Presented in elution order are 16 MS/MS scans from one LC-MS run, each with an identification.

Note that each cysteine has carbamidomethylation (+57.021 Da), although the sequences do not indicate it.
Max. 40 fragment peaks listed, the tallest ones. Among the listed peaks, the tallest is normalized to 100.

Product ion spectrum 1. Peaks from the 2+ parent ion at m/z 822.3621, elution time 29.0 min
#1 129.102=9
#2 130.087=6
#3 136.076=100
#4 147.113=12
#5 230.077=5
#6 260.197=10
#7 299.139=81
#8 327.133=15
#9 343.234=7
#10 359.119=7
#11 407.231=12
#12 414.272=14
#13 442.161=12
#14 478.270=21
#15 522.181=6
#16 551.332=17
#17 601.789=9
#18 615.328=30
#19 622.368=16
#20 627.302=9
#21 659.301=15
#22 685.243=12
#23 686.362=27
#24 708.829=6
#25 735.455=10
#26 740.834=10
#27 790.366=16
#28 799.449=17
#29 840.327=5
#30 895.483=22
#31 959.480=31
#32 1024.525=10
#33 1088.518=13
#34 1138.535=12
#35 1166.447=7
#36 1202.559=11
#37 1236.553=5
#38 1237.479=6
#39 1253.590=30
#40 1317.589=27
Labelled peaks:
- 129.10: y1-H2O
- 130.09: y1-NH3
- 136.08: imm(Y)
- 147.11: y1
- 230.08: int. DN
- 260.20: y2
- 299.14: a2
- 327.13: b2
- 343.23: y3-CH4SO
- 359.12: int. DNE
- 407.23: y3
- 414.27: y4-CH4SO
- 442.16: b3
- 478.27: y4
- 522.18: int. YDNE
- 551.33: y5-CH4SO
- 601.79: y10++
- 615.33: y5
- 622.37: y6-CH4SO
- 627.30: y11-CH4SO++
- 659.30: y11++
- 685.24: b5
- 686.36: y6
- 708.83: y12-CH4SO++
- 735.46: y7-CH4SO
- 740.83: y12++
- 790.37: precursor-CH4SO++
- 799.45: y7
- 895.48: y8-CH4SO
- 959.48: y8
- 1024.53: y9-CH4SO
- 1088.52: y9
- 1166.45: b9
- 1202.56: y10
- 1237.48: b10
- 1253.59: y11-CH4SO
- 1317.59: y11
Candidate: YYDNECLAHAM[Oxidation]LK [99%]
Protein: Stress-response A/B barrel domain-containing protein (SMACR_02890, A0A8S8ZNL7)

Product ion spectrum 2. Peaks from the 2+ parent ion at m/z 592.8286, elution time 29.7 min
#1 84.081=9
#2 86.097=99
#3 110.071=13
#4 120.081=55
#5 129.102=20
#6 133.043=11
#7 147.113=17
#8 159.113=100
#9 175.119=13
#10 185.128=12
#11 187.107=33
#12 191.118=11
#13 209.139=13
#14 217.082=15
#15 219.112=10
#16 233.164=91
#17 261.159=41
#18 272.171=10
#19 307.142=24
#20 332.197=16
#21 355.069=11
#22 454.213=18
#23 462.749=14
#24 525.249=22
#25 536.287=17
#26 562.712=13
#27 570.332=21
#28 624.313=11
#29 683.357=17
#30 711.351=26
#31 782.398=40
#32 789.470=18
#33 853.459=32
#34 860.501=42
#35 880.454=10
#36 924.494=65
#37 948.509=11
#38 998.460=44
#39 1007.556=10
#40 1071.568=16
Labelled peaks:
- 84.08: imm(K-NH3)
- 86.10: imm(L/I)
- 120.08: imm(F)
- 129.10: y1-H2O
- 147.11: y1
- 191.12: int. FA-CO
- 219.11: int. FA
- 233.16: a2
- 261.16: b2
- 332.20: b3
- 462.75: y8++
- 536.29: y9++
- 683.36: y5
- 853.46: y7
- 860.50: y8-CH4SO
- 924.49: y8
- 1071.57: y9
Candidate: IFAAVM[Oxidation]NFKK [99%]
Protein: Elongation factor 2 (SMACR_00852, A0A8S9A7J5)
Likely also present: SVSEASVAFCK/2 at m/z 592.78, with b2 187.11, y2 307.14, y3 454.21, y4 525.25, y5 624.31, y6 711.35, y9 998.46

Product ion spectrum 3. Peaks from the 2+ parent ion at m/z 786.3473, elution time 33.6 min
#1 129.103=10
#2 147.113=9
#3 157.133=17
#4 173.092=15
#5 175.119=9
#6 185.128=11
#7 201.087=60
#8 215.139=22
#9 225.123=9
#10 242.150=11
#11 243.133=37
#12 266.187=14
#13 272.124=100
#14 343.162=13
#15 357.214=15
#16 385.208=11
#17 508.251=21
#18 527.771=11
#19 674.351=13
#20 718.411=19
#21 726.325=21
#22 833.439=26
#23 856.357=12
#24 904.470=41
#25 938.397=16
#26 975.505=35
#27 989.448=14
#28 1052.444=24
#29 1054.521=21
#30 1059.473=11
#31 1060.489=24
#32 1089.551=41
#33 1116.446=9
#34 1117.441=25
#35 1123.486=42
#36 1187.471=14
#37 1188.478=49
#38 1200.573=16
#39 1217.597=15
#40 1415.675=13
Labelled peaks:
- 173.09: a2
- 175.12: y1
- 201.09: b2
- 272.12: b3
- 357.21: a4
- 385.21: b4
- 508.25: y4
- 726.33: y6
- 938.40: y8-CH4SO
- 1052.44: y9-CH4SO
- 1116.45: y9
- 1123.49: y10-CH4SO
Candidate: AEAIANM[Oxidation]EAM[Oxidation]GFER [99%]
Protein: UV excision repair protein RAD23 (SMACR_02013, A0A8S8ZUM0)
Likely also present: ELIQNAADAQATTVK/2 at m/z 786.92, with y1 147.11, b2 243.13, y7 718.41, y8 833.44, y9 904.47, y10 975.51, b10 1054.52, y11 1089.55

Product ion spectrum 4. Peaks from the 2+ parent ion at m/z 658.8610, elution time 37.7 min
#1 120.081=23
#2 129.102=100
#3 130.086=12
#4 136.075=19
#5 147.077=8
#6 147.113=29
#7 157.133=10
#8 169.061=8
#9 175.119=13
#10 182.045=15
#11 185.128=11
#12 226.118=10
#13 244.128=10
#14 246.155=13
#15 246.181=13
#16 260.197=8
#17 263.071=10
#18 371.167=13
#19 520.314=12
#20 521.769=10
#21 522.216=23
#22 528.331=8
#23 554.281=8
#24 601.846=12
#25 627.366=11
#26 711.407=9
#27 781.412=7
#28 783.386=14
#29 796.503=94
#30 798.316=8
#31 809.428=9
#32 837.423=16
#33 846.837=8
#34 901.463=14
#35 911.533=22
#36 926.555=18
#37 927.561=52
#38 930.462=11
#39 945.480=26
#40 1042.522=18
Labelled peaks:
- 129.10: y1-H2O
- 130.09: y1-NH3
- 147.11: y1
- 260.20: y2
- 263.07: b2
- 926.56: y8
Candidate: DM[Oxidation]KPEEVVLIK [90%]
Protein: GA4 desaturase (SMACR_01528, A0A8S8ZZE0)

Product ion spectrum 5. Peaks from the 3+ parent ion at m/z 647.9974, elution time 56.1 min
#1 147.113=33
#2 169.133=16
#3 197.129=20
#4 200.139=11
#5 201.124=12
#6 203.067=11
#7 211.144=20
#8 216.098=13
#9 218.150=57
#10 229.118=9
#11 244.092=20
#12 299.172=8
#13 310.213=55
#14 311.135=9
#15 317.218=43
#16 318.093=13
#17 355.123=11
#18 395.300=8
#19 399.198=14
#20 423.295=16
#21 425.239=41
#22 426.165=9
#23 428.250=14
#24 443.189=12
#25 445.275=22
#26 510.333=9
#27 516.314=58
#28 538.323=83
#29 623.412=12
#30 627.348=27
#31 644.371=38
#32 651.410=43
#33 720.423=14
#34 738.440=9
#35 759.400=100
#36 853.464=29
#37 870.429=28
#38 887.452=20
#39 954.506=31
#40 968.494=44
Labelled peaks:
- 147.11: y1
- 169.13: int. PV-CO
- 197.13: int. PV
- 200.14: y2-H2O
- 201.12: y2-NH3
- 203.07: int. SD
- 211.14: b2
- 216.10: int. SQ
- 218.15: y2
- 229.12: int. ID
- 244.09: int. QD
- 299.17: int. AQV
- 310.21: b3
- 317.22: y3
- 318.09: int. SDD
- 395.30: a4
- 423.30: b4
- 425.24: int. PVID
- 428.25: y4-NH3
- 443.19: int. QDQA
- 445.28: y4
- 516.31: y5
- 538.32: b5
- 623.41: a6
- 627.35: y6-NH3
- 644.37: y6
- 651.41: b6
- 720.42: b7-H2O
- 738.44: b7
- 759.40: y7
- 853.46: b8
- 870.43: y8-NH3
- 887.45: y8
- 968.49: b9
Candidate: IPVIDISDDSQDQAQVAK [98%]
Protein: Fe2OG dioxygenase domain-containing protein (SMACR_04050, A0A8S8ZRS4)

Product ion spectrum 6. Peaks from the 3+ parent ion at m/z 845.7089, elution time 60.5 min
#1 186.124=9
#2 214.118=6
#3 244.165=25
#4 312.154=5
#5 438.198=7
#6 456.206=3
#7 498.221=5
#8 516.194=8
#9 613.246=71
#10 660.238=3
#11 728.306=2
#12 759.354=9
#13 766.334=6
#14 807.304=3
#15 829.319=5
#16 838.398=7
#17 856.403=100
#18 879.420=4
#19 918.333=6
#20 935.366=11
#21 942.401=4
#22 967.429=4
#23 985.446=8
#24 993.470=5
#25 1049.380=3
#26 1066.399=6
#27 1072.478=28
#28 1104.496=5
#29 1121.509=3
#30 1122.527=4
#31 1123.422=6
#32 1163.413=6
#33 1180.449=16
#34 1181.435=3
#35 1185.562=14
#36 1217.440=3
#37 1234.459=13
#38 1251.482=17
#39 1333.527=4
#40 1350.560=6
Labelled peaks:
- 186.12: a2
- 214.12: b2
- 244.17: y2
- 456.21: y4-H2O
- 498.22: int. PPTSD
- 516.19: int. PTSDD
- 613.25: int. PPTSDD
- 660.24: b6
- 759.35: y7
- 807.30: b7
- 838.40: y8-H2O
- 856.40: y8
- 918.33: b8-NH3
- 935.37: b8
- 967.43: y9-H2O
- 985.45: y9
- 1049.38: b9-NH3
- 1066.40: b9
- 1072.48: y10
- 1123.42: b10
- 1163.41: b11-NH3
- 1180.45: b11
- 1185.56: y11
- 1234.46: b12-NH3
- 1251.48: b12
- 1333.53: b13-NH3
- 1350.56: b13
Candidate: NVDNGCFQMGGAVLSEPPTSDDPK [99%]
Protein: YCII-related domain-containing protein (SMACR_05525, A0A8S8ZXJ2)

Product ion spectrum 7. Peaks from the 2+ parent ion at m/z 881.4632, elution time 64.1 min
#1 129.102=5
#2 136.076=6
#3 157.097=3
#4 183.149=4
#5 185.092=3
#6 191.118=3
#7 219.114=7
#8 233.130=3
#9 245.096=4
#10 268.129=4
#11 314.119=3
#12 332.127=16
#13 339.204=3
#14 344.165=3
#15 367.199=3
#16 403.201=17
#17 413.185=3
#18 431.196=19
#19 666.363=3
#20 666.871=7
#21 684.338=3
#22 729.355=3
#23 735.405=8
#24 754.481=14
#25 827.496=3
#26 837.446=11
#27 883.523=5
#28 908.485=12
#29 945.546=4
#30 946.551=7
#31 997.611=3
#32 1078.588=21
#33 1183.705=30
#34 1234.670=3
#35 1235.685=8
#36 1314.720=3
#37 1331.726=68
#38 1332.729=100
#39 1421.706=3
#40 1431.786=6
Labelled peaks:
- 136.08: imm(Y)
- 157.10: a2
- 185.09: b2
- 245.10: int. PM[Oxidation]
- 268.13: b3-CH4SO
- 314.12: b3-H2O
- 332.13: b3
- 339.20: int. GIAP
- 344.17: int. PM[Oxidation]V
- 367.20: b4-CH4SO
- 403.20: a4
- 413.19: b4-H2O
- 431.20: b4
- 666.36: y13++
- 684.34: b7
- 837.45: y7
- 908.49: y8
- 1078.59: y10
- 1234.67: y12
- 1331.73: y13
- 1332.73: y13 M+1
Candidate: SPM[Oxidation]VPGVGIAPTYTISR [90%]
Protein: Linoleate diol synthase (SMACR_09193, A0A8S9A3N1)

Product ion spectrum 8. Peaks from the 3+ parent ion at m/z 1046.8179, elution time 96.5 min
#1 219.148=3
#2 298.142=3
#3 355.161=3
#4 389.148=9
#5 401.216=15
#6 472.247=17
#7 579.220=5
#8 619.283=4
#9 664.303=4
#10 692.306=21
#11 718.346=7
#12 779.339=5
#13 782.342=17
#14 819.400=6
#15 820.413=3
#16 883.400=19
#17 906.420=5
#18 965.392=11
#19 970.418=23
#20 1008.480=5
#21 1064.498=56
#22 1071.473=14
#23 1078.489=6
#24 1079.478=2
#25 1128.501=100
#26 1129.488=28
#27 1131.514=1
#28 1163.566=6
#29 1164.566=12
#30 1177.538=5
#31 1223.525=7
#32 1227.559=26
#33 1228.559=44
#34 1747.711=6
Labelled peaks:
- 389.15: b3
- 401.22: y3
- 472.25: y4
- 619.28: y5
- 692.31: b6
- 718.35: y6-CH4SO
- 779.34: b7
- 782.34: y6
- 819.40: y7-CH4SO
- 883.40: y7
- 965.39: b9
- 970.42: y8
- 1064.50: y10-CH4SO
- 1071.47: y9
- 1078.49: b10
- 1128.50: y10
- 1163.57: y11-CH4SO
- 1177.54: b11
- 1227.56: y11
Candidate: LCDFGVSGELVNSVADTFVGTSTYM[Oxidation]APER [99%]

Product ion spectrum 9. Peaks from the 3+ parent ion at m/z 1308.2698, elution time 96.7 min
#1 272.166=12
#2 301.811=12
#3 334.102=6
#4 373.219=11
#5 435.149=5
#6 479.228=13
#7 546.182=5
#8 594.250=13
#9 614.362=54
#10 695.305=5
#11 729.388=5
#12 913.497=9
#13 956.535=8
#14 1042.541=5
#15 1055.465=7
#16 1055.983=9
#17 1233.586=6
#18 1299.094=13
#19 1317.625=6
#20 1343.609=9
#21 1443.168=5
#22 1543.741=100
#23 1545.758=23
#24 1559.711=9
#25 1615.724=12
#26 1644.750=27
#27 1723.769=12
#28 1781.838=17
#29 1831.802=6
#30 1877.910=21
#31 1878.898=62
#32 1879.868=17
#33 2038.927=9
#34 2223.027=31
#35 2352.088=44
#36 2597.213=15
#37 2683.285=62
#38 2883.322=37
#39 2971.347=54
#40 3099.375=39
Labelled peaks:
- 373.22: y3
- 614.36: y5
- 729.39: y6
- 913.50: y8
- 1042.54: y9
- 1317.63: y12
- 1543.74: y14
- 1781.84: y16
- 1831.80: y32++
- 1878.90: y17
- 1879.87: y33-NH3++
- 2038.93: y18
- 2223.03: y20
- 2352.09: y21
Candidate: FIW[Oxidation]DTEESSLSM[Oxidation]IELACPHTPESGMEALDQITPR [90%]
Protein: AA1-like domain-containing protein (SMACR_04579, A0A8S9A4B2)

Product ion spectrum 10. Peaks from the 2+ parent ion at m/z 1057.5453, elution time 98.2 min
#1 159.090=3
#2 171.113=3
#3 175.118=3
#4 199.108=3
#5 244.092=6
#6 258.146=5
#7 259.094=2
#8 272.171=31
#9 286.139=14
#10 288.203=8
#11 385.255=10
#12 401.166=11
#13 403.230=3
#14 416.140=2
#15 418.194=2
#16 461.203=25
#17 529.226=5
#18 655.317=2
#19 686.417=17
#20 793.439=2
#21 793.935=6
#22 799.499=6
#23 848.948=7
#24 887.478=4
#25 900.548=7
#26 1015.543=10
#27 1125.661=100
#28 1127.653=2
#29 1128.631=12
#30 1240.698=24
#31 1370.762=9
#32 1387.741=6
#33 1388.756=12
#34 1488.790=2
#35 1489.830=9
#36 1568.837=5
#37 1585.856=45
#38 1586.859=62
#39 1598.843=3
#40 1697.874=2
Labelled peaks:
- 171.11: int. GI
- 175.12: y1
- 199.11: int. PT
- 244.09: int. DQ
- 258.15: a3
- 272.17: y2
- 286.14: b3
- 385.26: y3
- 401.17: b4
- 461.20: int. PTFD
- 529.23: b5
- 686.42: y6
- 793.44: y14++
- 799.50: y7
- 848.95: y15-NH3++
- 900.55: y8
- 1125.66: y10
- 1240.70: y11
- 1488.79: y13
- 1568.84: y14-NH3
- 1585.86: y14
- 1586.86: y14 M+1
Candidate: DGIDQPTFDPQTLSTLIPR [99%]
Protein: Ankyrin repeat protein (SMACR_01231, A0A8S8ZIC5)

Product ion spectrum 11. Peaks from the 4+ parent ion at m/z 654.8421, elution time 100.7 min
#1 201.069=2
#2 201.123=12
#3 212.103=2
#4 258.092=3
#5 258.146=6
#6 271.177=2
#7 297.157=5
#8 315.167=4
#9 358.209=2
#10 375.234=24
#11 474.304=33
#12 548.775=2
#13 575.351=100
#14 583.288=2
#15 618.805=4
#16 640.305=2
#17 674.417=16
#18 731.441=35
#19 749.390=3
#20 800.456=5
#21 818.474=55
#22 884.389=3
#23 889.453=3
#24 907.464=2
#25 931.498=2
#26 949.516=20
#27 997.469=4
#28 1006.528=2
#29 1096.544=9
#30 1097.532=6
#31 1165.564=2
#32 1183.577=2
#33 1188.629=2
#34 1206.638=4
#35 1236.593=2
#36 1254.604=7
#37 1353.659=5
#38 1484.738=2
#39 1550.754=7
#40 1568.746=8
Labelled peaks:
- 201.12: b2
- 212.10: int. NP
- 258.15: int. VSA
- 271.18: y2-NH3
- 297.16: b3-H2O
- 315.17: b3
- 358.21: y3-NH3
- 375.23: y3
- 474.30: y4
- 575.35: y5
- 674.42: y6
- 731.44: y7
- 800.46: y8-H2O
- 818.47: y8
- 931.50: y9-H2O
- 949.52: y9
- 1188.63: y12-H2O
- 1206.64: y12
- 1550.75: b15-H2O
Candidate: LSNPSYGDLNHLVSAVMSGVTVSLR [90%]

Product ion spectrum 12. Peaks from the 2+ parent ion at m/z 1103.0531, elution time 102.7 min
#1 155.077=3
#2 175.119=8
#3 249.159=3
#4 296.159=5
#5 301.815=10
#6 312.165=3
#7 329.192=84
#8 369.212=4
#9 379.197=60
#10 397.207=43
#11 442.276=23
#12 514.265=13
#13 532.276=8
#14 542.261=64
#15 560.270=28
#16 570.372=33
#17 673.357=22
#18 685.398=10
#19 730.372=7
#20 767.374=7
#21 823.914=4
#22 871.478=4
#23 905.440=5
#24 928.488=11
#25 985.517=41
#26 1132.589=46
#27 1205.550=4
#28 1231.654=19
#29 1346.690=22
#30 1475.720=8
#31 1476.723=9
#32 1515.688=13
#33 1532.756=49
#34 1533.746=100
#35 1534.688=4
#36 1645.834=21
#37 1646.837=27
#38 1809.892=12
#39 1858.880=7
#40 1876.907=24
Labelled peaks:
- 175.12: y1
- 296.16: b3
- 312.17: y3-NH3
- 329.19: y3
- 369.21: a4
- 379.20: b4-H2O
- 397.21: b4
- 442.28: y4
- 532.28: a5
- 542.26: b5-H2O
- 560.27: b5
- 570.37: y5
- 673.36: b6
- 685.40: y6
- 730.37: b7
- 871.48: y7
- 928.49: y8
- 985.52: y9
- 1132.59: y10
- 1231.65: y11
- 1346.69: y12
- 1475.72: y13
- 1476.72: y13 M+1
- 1532.76: y14
- 1645.83: y15
- 1646.84: y15 M+1
- 1858.88: b17-H2O
- 1876.91: b17
Candidate: [Gln->pyro-Glu]-QLATYIGEDVFGGWDKLPGR [99%]
Protein: Selenoprotein O (SMACR_02439, A0A8S8ZS85)

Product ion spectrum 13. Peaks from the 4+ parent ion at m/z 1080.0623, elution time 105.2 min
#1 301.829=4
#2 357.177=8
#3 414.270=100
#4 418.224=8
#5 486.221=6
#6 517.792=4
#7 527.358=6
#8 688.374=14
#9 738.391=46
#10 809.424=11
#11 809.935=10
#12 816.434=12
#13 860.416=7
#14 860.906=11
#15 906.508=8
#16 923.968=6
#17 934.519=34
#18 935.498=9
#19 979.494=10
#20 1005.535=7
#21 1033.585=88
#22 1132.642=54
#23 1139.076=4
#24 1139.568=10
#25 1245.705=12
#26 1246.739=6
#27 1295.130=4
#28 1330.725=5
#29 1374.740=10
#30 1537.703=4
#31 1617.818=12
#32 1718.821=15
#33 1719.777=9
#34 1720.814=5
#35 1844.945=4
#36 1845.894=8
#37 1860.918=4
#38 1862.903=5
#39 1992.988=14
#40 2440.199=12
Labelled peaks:
- 357.18: int. LEN
- 414.27: y4
- 418.22: b8++
- 527.36: y5
- 738.39: b7
- 809.42: b15++
- 906.51: a9
- 934.52: b9
- 1033.59: b10
- 1132.64: b11
- 1139.08: y21++
- 1139.57: y21++ M+1
- 1245.71: b12
- 1330.73: y12
- 1374.74: b13
- 1617.82: y15
- 1860.92: b17-NH3
- 1992.99: y18
- 2440.20: y22
Candidate: AAIRDPNPVVVLENELM[Oxidation]YGQVFPMSEAAQKDDFVIPIGK [90%]
Protein: Pyruvate dehydrogenase E1 component subunit beta (SMACR_01215, A0A8S8ZN94)

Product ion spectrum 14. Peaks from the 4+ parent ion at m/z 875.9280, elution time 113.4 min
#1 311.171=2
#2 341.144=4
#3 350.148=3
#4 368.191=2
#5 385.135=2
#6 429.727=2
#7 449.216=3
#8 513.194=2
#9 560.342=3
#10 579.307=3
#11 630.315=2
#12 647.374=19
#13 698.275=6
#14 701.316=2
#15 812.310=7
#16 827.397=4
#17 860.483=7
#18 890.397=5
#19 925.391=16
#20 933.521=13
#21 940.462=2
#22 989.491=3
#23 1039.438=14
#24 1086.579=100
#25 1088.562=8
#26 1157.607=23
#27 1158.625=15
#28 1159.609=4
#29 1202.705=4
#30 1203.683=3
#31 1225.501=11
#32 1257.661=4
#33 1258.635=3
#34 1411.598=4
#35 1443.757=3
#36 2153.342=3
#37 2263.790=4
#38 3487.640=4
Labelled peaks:
- 341.14: int. PEN
- 350.15: int. YW
- 385.14: b4
- 449.22: int. VYW
- 513.19: b5
- 560.34: y5
- 579.31: y11++
- 647.37: y6
- 698.28: b7
- 812.31: b9
- 860.48: y8
- 925.39: b10
- 1039.44: b11
- 1086.58: y10
- 1157.61: y11
- 1225.50: b12
- 1411.60: b13
Candidate: DPGDQGQGGINWWGLNTVYWVAPENVSTAQLK [90%]
Protein: Uncharacterized protein (SMACR_08662, A0A8S8ZLD6)

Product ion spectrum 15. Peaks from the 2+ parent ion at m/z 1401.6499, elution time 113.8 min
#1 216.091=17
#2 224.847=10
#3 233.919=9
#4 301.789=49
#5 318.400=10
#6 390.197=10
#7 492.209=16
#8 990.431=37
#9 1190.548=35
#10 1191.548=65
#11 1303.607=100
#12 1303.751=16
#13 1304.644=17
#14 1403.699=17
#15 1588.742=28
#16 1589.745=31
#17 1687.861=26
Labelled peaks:
- 390.20: y3
- 492.21: b4
- 990.43: y8
- 1190.55: y10
- 1588.74: y14
- 1589.75: y14 M+1
- 1687.86: y15
Candidate: NTEFFTEM[Oxidation]VVDAVLSLDQEDLNEK [90%]
Protein: T-complex protein 1 subunit eta (SMACR_06061, A0A8S8ZLD2)

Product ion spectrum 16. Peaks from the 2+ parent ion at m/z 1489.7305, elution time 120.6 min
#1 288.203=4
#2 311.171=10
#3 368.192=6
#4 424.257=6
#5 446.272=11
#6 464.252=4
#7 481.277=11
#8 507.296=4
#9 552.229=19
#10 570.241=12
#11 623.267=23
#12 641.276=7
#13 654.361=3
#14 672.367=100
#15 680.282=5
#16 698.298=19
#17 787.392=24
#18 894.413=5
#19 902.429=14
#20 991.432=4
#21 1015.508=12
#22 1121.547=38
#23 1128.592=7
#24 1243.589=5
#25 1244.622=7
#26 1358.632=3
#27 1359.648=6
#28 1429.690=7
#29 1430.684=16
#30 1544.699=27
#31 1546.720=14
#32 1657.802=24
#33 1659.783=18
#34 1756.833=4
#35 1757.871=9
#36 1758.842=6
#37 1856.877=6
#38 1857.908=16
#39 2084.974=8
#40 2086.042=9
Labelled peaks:
- 288.20: y2
- 311.17: int. PVN
- 368.19: int. GPVN
- 424.26: int. PVNI
- 446.27: y4
- 552.23: b5-H2O
- 570.24: b5
- 623.27: b6-H2O
- 641.28: b6
- 654.36: y6-H2O
- 672.37: y6
- 680.28: b7-H2O
- 698.30: b7
- 787.39: y7
- 894.41: b9
- 902.43: y8
- 991.43: b10-NH3
- 1015.51: y9
- 1121.55: b11
- 1128.59: y10
- 1358.63: y12
- 1429.69: y13
- 1544.70: y14
- 1657.80: y15
- 1756.83: y16
- 1857.91: y17
Candidate: [Gln->pyro-Glu]-QLEDTAGPVNITVIDADDLLDDPEGTLR [99%]
Protein: P-loop containing nucleoside triphosphate hydrolase protein (SMACR_08099, A0A8S8ZKT5)

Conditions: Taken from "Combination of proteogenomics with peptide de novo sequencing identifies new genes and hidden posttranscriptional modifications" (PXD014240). Sample species: Sordaria macrospora. Recorded for this sample: strain: R19027 (wild type); genotype: wild type; genome: PRJNA391581; material: mycelium; time: 7 days; medium: BMM liquid medium; method: trypsin digestion, pH 8. The protease here was trypsin.